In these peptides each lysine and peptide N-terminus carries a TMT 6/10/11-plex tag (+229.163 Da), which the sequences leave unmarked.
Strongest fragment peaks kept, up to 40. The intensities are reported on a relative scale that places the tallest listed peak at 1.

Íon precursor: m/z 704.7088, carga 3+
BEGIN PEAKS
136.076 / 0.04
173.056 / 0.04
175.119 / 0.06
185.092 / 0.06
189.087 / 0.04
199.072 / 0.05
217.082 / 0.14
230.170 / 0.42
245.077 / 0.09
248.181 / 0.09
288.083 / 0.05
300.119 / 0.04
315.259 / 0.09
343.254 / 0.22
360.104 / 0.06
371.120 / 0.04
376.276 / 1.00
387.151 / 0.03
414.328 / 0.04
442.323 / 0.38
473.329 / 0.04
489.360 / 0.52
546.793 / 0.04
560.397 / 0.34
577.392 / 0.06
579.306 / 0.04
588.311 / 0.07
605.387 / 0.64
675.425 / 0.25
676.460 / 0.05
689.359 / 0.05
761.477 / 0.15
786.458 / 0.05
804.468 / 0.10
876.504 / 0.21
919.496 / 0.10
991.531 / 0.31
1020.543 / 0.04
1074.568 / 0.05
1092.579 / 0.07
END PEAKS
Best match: IVYVGDDTTDEDAIK
Match probability: 0.99
Formula: C87[13C]8H152N18[15N]2O33 | Theoretical neutral mass: 2111.1040 Da | Bonds covered: 13 of 14 | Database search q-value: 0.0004 | Residues the ladder does not order: V4-G5
What each peak is: immonium Y at 136.08, int GD at 173.06, int DT-CO at 189.09, int DT-H2O at 199.07, int DT at 217.08, tag ion at 230.17, int DE at 245.08, int GDD at 288.08, a1 at 315.26, b1 at 343.25, int DED at 360.10, y1 at 376.28, int VGDD at 387.15, a2 at 414.33, b2 at 442.32, y2 at 489.36, y3 at 560.40, a3 at 577.39, b3 at 605.39, y4 at 675.43, b5 at 761.48, y5-H2O at 786.46, y5 at 804.47, b6 at 876.50, y6 at 919.50, b7 at 991.53, y7 at 1020.54, b8-H2O at 1074.57, b8 at 1092.58

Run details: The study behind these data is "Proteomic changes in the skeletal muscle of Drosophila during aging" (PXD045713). Origin (species): Drosophila melanogaster. Recorded for this sample: run type: fraction series; strain: w1118; material: thorax (skeletal muscle), male; mixed conditions: age 1 week and 8 weeks; fraction: 11. For digestion, trypsin was used. Tandem mass spectra were obtained on Orbitrap Fusion by means of HCD fragmentation.